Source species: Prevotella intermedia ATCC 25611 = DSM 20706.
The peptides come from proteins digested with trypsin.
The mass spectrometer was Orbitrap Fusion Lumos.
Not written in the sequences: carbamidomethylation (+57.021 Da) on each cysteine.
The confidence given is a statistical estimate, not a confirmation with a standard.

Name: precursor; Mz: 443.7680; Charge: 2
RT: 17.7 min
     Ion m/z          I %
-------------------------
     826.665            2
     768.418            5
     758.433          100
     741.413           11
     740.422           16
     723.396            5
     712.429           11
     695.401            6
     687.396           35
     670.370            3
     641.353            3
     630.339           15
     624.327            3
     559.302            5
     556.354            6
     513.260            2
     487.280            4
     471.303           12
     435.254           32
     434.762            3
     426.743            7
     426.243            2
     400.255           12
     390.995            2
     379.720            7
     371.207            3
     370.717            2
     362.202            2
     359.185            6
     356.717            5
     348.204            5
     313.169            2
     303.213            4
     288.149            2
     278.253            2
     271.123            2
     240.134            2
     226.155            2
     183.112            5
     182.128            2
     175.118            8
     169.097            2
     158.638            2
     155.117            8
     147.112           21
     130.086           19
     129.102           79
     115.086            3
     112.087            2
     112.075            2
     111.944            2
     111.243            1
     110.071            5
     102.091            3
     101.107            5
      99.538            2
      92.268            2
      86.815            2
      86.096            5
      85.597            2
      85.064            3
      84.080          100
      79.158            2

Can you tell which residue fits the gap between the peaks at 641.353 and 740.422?
The spacing of 99.069 matches valine (V), whose residue mass is 99.068.

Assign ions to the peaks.
84.080 = imm. K-NH3, 758.433 = y7, 129.102 = y1-H2O, 687.396 = y6, 435.254 = prec-NH3++, 147.112 = y1, 130.086 = y1-NH3, 740.422 = b7, 400.255 = y4, 712.429 = a7, 379.720 = y7++, 556.354 = y5, 359.185 = internal AMR, 723.396 = b7-NH3, 183.112 = b2-NH3, 101.107 = a1, 487.280 = b4, 371.207 = y7-NH3++, 624.327 = b6-NH3, 434.762 = prec-H2O++, 670.370 = y6-NH3, 641.353 = b6, 182.128 = b2-H2O, 362.202 = b7-NH3++, 112.087 = imm. R-NH3, 288.149 = internal MR, 313.169 = b3-H2O, 370.717 = b7++

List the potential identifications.
KAMRPGVK
How sure: 0.99
Not ruled out: none

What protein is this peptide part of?
Peptidylprolyl isomerase (CUC04_10135, A0A2G9ID54), residues 669 to 676 (other genes whose proteins hold it: 12).

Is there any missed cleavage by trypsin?
Total missed: 1 (after K1).

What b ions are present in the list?
b4, b6 and b7.

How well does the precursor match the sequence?
The mass error is -0.4 ppm, as the calculated m/z is 443.7682.